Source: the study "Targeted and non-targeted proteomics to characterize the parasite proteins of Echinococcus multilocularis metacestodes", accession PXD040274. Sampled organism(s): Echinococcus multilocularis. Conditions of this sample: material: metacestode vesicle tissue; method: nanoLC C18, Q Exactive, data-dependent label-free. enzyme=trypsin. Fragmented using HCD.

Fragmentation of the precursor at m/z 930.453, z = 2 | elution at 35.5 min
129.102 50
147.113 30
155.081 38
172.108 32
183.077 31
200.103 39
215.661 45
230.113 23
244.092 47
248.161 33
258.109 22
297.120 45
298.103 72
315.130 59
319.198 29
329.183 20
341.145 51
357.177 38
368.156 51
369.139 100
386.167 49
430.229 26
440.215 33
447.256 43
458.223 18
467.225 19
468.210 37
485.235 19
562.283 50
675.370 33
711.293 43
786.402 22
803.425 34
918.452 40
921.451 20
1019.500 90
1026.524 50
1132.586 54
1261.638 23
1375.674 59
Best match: QADAVNEITDQLDQATK
P(correct): 99%
Could also be: none found
Modifications: none; Molecular formula: C76H126N22O32; Theoretical neutral mass: 1858.8908 Da; Matched intensity: 84%; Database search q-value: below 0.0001; Protein: Myosin heavy chain (EmuJ_000920900, A0A068YE18); Species: Echinococcus multilocularis; Observed mass: 1858.891 Da; Order taken from the database: Q1-A2
Annotated peaks: 369.139 b4-NH3, 1019.500 y9, 298.103 b3-NH3, 315.130 b3, 1375.674 y12, 1132.586 y10, 368.156 b4-H2O, 562.283 y5, 129.102 y1-H2O, 386.167 b4, 244.092 internal-NE, 297.120 b3-H2O, 711.293 b7-NH3, 447.256 y4, 918.452 y8, 200.103 b2, 357.177 internal-NEI, 468.210 b5-NH3, 803.425 y7, 675.370 y6, 248.161 y2, 172.108 a2, 183.077 b2-NH3, 147.113 y1, 319.198 y3, 430.229 y4-NH3, 1261.638 y11, 258.109 internal-ADA, 786.402 y7-NH3, 921.451 parent-H2O^2, 467.225 b5-H2O, 485.235 b5, 458.223 internal-NEIT